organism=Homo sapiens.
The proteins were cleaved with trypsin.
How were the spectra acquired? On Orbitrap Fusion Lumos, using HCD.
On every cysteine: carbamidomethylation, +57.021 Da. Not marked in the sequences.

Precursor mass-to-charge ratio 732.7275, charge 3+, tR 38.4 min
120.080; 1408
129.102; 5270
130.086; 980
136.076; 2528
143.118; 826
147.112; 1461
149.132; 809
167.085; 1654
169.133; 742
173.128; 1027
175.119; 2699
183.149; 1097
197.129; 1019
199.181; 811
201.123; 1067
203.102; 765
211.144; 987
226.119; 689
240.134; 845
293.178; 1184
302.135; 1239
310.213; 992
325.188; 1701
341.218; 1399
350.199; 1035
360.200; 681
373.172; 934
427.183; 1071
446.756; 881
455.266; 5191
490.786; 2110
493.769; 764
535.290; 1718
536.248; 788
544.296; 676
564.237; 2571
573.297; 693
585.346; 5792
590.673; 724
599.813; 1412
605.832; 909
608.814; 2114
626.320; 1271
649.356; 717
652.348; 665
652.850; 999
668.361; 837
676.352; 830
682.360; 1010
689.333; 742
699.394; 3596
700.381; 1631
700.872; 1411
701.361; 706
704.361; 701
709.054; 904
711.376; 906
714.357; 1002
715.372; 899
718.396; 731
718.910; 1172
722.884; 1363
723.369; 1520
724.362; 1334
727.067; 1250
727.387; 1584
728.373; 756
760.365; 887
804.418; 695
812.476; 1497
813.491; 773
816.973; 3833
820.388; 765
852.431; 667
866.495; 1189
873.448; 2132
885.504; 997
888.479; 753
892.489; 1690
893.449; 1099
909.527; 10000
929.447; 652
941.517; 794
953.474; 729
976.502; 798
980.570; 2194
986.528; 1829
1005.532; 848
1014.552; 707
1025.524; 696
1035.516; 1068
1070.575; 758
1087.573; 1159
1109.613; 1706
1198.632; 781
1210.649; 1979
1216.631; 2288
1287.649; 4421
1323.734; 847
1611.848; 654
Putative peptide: APEEHPVLLTEAPLNPKANR 99%
Molecular formula: C97H158N28O30
Calculated monoisotopic mass: 2195.1699 Da
Mass error: -4.2 ppm
Cleavages seen: 15 of 19
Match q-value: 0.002
Cleavage: one end was not made by the enzyme
Peaks accounted for: 169.133: int PV-CO; 175.119: y1+; 183.149: int PL-CO; 197.129: int PV; 211.144: int PL; 293.178: y5++; 302.135: int TEA; 310.213: int PVL; 325.188: int PLN; 350.199: y6++; 360.200: y3+; 427.183: b4+; 446.756: y8-NH3++; 455.266: y8++; 490.786: y9++; 493.769: b9++; 535.290: b10-H2O++; 536.248: a5+; 544.296: b10++; 564.237: b5+; 585.346: y5+; 599.813: b11-H2O++; 605.832: y11++; 608.814: b11++; 682.360: y6-NH3+; 699.394: y6+; 709.054: y19+++; 718.910: y13++; 727.067: precursor-NH3+++; 760.365: b7+; 812.476: y7+; 816.973: y15++; 873.448: b8+; 885.504: y16++; 892.489: y8-NH3+; 909.527: y8+; 941.517: y17-NH3++; 980.570: y9+; 986.528: b9+; 1005.532: y18-H2O++; 1014.552: y18++; 1087.573: b10+; 1109.613: y10+; 1198.632: b11-H2O+; 1210.649: y11+; 1216.631: b11+; 1287.649: b12+; 1323.734: y12+; 1611.848: b15+